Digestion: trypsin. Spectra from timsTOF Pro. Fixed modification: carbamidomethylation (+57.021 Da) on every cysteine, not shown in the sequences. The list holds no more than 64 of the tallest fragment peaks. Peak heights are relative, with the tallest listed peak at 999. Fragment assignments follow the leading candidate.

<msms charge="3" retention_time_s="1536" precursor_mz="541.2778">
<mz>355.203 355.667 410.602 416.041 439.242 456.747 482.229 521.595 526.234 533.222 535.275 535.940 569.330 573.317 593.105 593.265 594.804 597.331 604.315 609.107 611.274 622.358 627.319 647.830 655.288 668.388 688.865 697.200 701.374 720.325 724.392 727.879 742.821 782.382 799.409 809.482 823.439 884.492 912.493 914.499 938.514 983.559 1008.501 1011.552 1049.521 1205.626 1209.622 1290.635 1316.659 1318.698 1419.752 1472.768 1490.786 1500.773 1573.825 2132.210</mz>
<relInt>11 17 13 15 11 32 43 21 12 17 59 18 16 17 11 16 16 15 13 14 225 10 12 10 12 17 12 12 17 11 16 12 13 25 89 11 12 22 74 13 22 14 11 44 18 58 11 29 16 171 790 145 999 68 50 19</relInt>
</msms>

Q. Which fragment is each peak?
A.
y4	482.229
y5	611.274
y7	823.439
y9	1049.521
y10	1205.626
y11	1318.698
y12	1419.752
y13	1490.786
b5	573.317
b7	799.409
b8	912.493
b8^2+	456.747
b9	1011.552
y5-H2O	593.265
y10-NH3^2+	594.804
y12-H2O^2+	701.374
y13-H2O	1472.768
b7-NH3	782.382
b11-H2O	1209.622
a8	884.492
a9	983.559
precursor-H2O^3+	535.275

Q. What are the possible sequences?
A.
1) MATLRPELVESYGR (99%)

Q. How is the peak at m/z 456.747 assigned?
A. At m/z 456.747: b8^2+, corresponding to the first 8 residues (MATLRPEL), charge 2+.